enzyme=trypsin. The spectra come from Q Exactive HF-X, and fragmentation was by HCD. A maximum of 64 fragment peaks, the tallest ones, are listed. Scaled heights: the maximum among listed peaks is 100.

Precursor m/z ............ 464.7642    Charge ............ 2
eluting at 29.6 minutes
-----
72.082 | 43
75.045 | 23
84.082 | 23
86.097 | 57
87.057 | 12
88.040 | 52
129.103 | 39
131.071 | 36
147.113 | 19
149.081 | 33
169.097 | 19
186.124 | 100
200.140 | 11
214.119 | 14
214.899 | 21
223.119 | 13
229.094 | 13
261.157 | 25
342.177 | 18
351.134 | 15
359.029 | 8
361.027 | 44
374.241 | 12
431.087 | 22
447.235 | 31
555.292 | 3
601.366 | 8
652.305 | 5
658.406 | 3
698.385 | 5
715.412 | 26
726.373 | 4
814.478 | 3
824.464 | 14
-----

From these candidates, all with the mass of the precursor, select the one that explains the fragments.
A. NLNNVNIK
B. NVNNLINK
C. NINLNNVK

B. Matches among the b and y ions: 5 for A, 8 for B and 3 for C.

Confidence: 99%
Ions assigned: 186.124: a2, 86.097: Imm-L/I, 72.082: Imm-V, 129.103: y1-H2O, 715.412: y6, 261.157: y2, 84.082: Imm-K-NH3, 147.113: y1, 342.177: internal NNL, 214.119: b2, 229.094: internal NN, 374.241: y3, 87.057: a1, 601.366: y5, 698.385: y6-NH3, 814.478: y7, 555.292: b5